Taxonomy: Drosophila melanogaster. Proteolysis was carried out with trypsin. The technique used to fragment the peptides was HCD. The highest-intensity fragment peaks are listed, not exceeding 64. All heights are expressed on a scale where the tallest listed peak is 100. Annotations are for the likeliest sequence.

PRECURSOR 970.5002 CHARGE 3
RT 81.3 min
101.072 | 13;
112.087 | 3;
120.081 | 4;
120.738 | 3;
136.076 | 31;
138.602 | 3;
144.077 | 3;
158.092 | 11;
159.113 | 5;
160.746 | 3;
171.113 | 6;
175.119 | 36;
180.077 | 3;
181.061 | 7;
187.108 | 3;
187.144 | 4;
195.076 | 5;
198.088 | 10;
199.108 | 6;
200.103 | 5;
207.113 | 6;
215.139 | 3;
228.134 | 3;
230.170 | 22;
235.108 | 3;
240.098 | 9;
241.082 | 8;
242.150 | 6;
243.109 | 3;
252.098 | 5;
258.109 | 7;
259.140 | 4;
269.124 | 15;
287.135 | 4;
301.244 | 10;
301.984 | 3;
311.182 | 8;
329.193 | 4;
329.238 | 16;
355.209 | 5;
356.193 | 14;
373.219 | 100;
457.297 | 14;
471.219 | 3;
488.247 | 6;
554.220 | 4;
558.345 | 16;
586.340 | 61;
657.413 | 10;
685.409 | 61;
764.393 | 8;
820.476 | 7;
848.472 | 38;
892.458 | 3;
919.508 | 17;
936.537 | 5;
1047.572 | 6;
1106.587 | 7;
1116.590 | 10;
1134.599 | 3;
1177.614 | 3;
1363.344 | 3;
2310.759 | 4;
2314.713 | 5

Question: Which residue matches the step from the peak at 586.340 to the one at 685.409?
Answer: Subtraction gives 99.069, which matches the residue mass of valine (V) (99.068).

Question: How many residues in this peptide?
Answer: It has 23 residues.

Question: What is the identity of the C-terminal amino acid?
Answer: It is arginine (R).

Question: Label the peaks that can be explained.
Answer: 101.072 = immonium Q; 112.087 = immonium R-NH3; 136.076 = immonium Y; 158.092 = y1-NH3; 159.113 = internal SV-CO; 171.113 = internal PT-CO; 175.119 = y1; 187.108 = internal SV; 187.144 = internal TL-CO; 199.108 = internal PT; 200.103 = internal AQ; 207.113 = internal YA-CO; 215.139 = internal TL; 228.134 = internal VQ; 230.170 = intact tag; 235.108 = internal YA; 240.098 = internal QE-H2O; 242.150 = internal LQ; 243.109 = internal QN; 258.109 = internal QE; 259.140 = y2-NH3; 269.124 = internal AQS-H2O; 287.135 = internal AQS; 301.244 = a1; 329.238 = b1; 355.209 = y3-H2O; 356.193 = y3-NH3; 373.219 = y3; 457.297 = b2; 471.219 = y4-NH3; 488.247 = y4; 558.345 = a3; 586.340 = b3; 657.413 = a4; 685.409 = b4; 764.393 = y6; 820.476 = a5; 848.472 = b5; 892.458 = y7; 919.508 = b6; 1047.572 = b7; 1106.587 = y9; 1116.590 = b8-H2O; 1134.599 = b8; 1177.614 = y10

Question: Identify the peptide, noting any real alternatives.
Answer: [TMT6plex]-VQEVYAQSVQEQNATLQYIDPTR
Reliability: firm

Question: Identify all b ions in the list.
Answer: b1, b2, b3, b4, b5, b6, b7 and b8.

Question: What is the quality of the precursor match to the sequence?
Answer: Calculated m/z: 970.4996; error: +0.6 ppm.

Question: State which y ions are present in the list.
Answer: y1, y3, y4, y6, y7, y9 and y10.

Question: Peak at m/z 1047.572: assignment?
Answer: At m/z 1047.572: b7, corresponding to the first 7 residues (VQEVYAQ), charge 1+.